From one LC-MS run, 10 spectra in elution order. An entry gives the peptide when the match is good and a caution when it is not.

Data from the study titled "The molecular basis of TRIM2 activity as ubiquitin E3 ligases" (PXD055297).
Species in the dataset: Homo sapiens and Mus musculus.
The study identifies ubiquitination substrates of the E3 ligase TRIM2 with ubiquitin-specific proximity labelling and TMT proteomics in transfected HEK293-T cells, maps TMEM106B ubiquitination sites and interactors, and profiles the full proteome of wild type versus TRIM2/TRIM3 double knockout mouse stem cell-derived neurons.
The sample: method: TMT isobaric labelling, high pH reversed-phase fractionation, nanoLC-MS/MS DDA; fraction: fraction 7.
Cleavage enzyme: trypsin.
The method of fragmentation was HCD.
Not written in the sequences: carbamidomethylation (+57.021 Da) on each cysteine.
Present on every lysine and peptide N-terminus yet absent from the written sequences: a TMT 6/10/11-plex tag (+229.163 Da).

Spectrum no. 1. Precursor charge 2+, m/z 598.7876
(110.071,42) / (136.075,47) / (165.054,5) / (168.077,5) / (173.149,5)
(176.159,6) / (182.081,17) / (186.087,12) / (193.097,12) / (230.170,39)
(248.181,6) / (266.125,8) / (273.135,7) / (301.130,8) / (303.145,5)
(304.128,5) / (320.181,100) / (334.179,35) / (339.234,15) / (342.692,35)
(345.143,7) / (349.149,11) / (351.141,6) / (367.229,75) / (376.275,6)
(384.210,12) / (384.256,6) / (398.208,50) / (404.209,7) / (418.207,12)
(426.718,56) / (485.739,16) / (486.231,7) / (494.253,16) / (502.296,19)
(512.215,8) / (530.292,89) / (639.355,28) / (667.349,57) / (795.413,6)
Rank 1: HYHQGYY, probability 99%
Elemental formula: C54[13C]4H74N13[15N]O14
Precursor error: -0.6 ppm
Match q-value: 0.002
Peak annotations: b2 (530.292), b1 (367.229), b3 (667.349), b5++ (426.718), b4++ (398.208), imm. Y (136.075), imm. H (110.071), whole tag (230.170), a3 (639.355), a2 (502.296), y1 (182.081), a1 (339.234), int(QG) (186.087), b5-NH3++ (418.207), int(QGY) (349.149), int(HQ) (266.125), int(YH) (301.130), y4-H2O (512.215), y2 (345.143), int(YH-CO) (273.135), b4 (795.413)

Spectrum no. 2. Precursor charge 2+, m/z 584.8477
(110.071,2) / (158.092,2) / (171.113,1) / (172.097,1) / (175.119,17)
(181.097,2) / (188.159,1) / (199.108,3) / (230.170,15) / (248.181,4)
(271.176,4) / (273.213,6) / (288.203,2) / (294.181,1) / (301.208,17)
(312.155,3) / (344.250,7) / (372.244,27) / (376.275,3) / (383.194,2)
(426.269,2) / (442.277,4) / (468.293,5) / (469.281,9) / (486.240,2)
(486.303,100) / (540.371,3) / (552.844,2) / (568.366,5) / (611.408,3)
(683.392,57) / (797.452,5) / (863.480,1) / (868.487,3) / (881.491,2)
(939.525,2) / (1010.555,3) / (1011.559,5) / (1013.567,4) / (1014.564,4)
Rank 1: AAPVDPTLR, probability 99%
Elemental formula: C49[13C]4H90N13[15N]O15
Precursor error: -0.5 ppm
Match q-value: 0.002
Peak annotations: y4 (486.303), b5 (683.392), b2 (372.244), b1 (301.208), y1 (175.119), whole tag (230.170), y4-NH3 (469.281), a2 (344.250), a1 (273.213), y4-H2O (468.293), b4 (568.366), y7 (797.452), y2-NH3 (271.176), int(PVD) (312.155), a4 (540.371), y8 (868.487), int(PT) (199.108), y1-NH3 (158.092), y2 (288.203), int(PT-H2O) (181.097), b7 (881.491), int(APVD) (383.194), int(PT-CO) (171.113), b7-H2O (863.480)

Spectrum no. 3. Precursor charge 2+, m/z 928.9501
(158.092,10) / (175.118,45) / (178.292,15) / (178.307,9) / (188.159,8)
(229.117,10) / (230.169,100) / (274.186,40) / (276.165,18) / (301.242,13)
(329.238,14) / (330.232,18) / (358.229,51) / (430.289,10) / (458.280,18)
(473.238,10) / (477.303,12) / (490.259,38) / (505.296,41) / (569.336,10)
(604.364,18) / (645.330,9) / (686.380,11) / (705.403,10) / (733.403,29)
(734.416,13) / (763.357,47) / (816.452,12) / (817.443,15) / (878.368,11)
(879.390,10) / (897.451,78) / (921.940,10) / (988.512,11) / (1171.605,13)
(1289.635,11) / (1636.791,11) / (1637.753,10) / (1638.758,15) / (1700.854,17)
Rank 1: QFVEM[Oxidation]VN[Deamidated]GTDSEVR, probability 90%
Elemental formula: C75[13C]4H126N19[15N]O29S
Precursor error: +1.7 ppm
Peak annotations: whole tag (230.169), b1 (358.229), y7 (763.357), y1 (175.118), b2 (505.296), y2 (274.186), y4 (490.259), b4 (733.403), a1 (330.232), b3 (604.364), a2 (477.303), int(VE) (229.117), y1-NH3 (158.092), y4-NH3 (473.238)

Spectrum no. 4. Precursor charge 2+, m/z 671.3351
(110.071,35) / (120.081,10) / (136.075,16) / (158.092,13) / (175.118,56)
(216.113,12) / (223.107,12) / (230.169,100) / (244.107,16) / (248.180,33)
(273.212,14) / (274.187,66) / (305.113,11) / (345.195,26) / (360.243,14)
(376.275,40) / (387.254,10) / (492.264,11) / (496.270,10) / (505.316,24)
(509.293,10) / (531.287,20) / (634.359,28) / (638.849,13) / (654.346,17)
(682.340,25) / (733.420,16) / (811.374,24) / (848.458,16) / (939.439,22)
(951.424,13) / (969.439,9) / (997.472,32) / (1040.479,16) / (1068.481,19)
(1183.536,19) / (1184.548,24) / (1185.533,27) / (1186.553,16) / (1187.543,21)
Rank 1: DFW[Trp->Kynurenin]EQEVR, probability 90%
Elemental formula: C57[13C]4H89N14[15N]O19
Precursor error: -0.5 ppm
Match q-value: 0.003
Peak annotations: whole tag (230.169), y2 (274.187), y1 (175.118), y7 (997.472), b1 (345.195), b3 (682.340), b4 (811.374), b5 (939.439), y4 (531.287), b6 (1068.481), a3 (654.346), a6 (1040.479), y1-NH3 (158.092), b2 (492.264), imm. F (120.081)

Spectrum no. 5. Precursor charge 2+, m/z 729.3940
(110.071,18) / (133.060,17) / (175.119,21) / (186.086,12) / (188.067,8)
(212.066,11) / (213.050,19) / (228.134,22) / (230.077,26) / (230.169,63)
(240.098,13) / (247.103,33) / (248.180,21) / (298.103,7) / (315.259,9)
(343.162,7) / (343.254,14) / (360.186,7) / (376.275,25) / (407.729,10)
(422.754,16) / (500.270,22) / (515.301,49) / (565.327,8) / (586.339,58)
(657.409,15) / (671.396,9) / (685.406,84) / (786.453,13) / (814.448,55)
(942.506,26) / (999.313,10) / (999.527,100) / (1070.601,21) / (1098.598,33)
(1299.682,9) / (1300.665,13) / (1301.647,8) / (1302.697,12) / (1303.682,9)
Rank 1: LGDAVEQGVINN, probability 99%
Elemental formula: C59[13C]4H105N16[15N]O22
Precursor error: +0.7 ppm
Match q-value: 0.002
Peak annotations: b8 (999.527), b5 (685.406), whole tag (230.169), b4 (586.339), b6 (814.448), b3 (515.301), y2 (247.103), b9 (1098.598), b7 (942.506), y2-NH3 (230.077), int(IN) (228.134), a9 (1070.601), y1 (133.060), a5 (657.409), b1 (343.254), a6 (786.453), int(QG) (186.086), a1 (315.259), y3-NH3 (343.162), y3 (360.186)

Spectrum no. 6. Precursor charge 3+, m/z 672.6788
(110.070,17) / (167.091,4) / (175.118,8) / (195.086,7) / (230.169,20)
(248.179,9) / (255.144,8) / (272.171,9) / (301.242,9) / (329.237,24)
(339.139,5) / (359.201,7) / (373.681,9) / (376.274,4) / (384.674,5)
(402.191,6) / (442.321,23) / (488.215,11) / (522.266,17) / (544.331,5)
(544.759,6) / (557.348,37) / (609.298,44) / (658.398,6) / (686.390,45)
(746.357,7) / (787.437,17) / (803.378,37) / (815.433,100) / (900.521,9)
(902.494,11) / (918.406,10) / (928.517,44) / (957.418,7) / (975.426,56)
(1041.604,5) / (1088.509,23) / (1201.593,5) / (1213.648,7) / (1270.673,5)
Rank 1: VIDEELLGDGHSYSPR, probability 99%
Elemental formula: C85[13C]4H139N22[15N]O30
Precursor error: -0.8 ppm
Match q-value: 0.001
Peak annotations: b5 (815.433), y9 (975.426), b4 (686.390), b6 (928.517), y5 (609.298), y7 (803.378), b3 (557.348), b1 (329.237), y10 (1088.509), b2 (442.321), whole tag (230.169), a5 (787.437), imm. H (110.070), y4 (522.266), y9++ (488.215), y8 (918.406), a6 (900.521), y6++ (373.681), a1 (301.242), y2 (272.171), y2-NH3 (255.144), y1 (175.118), y3 (359.201), y6 (746.357), int(GH) (195.086), y9-H2O (957.418), b9 (1213.648), y7++ (402.191), y10++ (544.759), a4 (658.398), b7 (1041.604), y11 (1201.593), b10 (1270.673), int(GH-CO) (167.091)

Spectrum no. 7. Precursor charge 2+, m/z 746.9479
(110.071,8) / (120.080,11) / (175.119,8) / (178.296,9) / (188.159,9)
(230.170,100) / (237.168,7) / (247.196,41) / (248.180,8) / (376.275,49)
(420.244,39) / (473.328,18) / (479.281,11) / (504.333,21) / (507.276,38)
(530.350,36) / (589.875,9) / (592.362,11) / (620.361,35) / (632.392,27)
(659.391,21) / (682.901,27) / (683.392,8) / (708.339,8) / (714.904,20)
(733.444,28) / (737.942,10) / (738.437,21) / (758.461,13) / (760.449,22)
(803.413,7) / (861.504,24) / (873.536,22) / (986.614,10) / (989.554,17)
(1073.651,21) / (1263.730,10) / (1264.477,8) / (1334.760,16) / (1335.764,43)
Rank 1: W[Trp->Kynurenin]SLLQQQK, probability 90%
Elemental formula: C62[13C]8H115N15[15N]2O18
Precursor error: -0.2 ppm
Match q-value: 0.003
Peak annotations: whole tag (230.170), y1 (376.275), b1 (420.244), b2 (507.276), b3 (620.361), b4 (733.444), y3 (632.392), b5 (861.504), y4 (760.449), y5 (873.536), y2 (504.333), y7 (1073.651), parent-NH3++ (738.437), b6 (989.554), a2 (479.281), a3 (592.362), y6 (986.614), parent-H2O++ (737.942)

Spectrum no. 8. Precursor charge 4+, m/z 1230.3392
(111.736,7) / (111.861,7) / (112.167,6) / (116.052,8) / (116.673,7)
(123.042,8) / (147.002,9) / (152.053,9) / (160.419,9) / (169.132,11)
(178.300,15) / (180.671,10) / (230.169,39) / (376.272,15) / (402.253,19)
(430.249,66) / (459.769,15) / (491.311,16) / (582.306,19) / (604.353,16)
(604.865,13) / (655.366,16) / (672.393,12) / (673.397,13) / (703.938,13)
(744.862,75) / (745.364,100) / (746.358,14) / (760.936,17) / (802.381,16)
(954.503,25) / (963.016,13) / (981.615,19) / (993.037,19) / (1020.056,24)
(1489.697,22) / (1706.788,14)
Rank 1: AEPPKPEVVDSTESIPVSDEDSDAM[Oxidation]VDDPNDEDFVPFRPR selected as M+1, probability 50% or AEPPKPEVVDSTESIP[Oxidation]VSDEDSDAMVDDPNDEDFVPFRPR selected as M+1, probability 5%
Too few site-determining ions to place the modification firmly.
Peak annotations under the best match: y12++ M+1 (745.364), y12++ (744.862), b2 (430.249), whole tag (230.169), b14-NH3++ (954.503), a2 (402.253), b5 (981.615), b10++ (760.936), y13++ (802.381), b5++ (491.311), y5-NH3 (655.366), b7++ (604.353), y7++ (459.769), b28-NH3++ (1706.788), y5 M+1 (673.397), b14++ (963.016), y5 (672.393)

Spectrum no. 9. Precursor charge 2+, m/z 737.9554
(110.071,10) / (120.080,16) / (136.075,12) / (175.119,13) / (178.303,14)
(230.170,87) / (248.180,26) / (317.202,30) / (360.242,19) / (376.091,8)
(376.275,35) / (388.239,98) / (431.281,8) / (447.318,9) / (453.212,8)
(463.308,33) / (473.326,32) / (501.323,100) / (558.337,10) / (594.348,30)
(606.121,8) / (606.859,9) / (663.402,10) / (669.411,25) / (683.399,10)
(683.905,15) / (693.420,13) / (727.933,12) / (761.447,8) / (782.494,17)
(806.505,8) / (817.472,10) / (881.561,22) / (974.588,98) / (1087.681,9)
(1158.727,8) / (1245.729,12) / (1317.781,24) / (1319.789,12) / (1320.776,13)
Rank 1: SALPALVMSK, probability 99%
Elemental formula: C61[13C]8H121N13[15N]2O17S
Precursor error: -2.2 ppm
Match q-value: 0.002
Peak annotations: b3 (501.323), y7 (974.588), b2 (388.239), whole tag (230.170), y1 (376.275), y2 (463.308), a3 (473.326), y3 (594.348), b1 (317.202), b5 (669.411), b7 (881.561), a2 (360.242), b6 (782.494), y4 (693.420), y8 (1087.681), y5 (806.505)

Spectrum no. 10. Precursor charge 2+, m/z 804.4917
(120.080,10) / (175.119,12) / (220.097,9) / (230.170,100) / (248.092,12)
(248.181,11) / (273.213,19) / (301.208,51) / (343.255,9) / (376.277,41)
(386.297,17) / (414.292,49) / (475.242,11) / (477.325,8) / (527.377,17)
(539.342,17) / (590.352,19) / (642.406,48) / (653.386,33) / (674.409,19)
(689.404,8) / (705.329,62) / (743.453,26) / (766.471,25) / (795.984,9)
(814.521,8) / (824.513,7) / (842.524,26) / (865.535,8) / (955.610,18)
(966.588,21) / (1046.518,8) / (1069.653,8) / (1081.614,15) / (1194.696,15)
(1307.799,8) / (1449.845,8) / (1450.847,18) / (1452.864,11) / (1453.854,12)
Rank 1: AIIDTVINYK, probability 99%
Elemental formula: C69[13C]8H128N14[15N]2O20
Precursor error: -0.7 ppm
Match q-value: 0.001
Peak annotations: whole tag (230.170), b1 (301.208), b2 (414.292), b4 (642.406), y1 (376.277), y3 (653.386), b6 (842.524), b5 (743.453), y4 (766.471), y6 (966.588), a1 (273.213), b7 (955.610), a2 (386.297), y2 (539.342), b3 (527.377), y7 (1081.614), y8 (1194.696), parent-NH3++ (795.984), b8 (1069.653), y5 (865.535), y9 (1307.799), b6-H2O (824.513)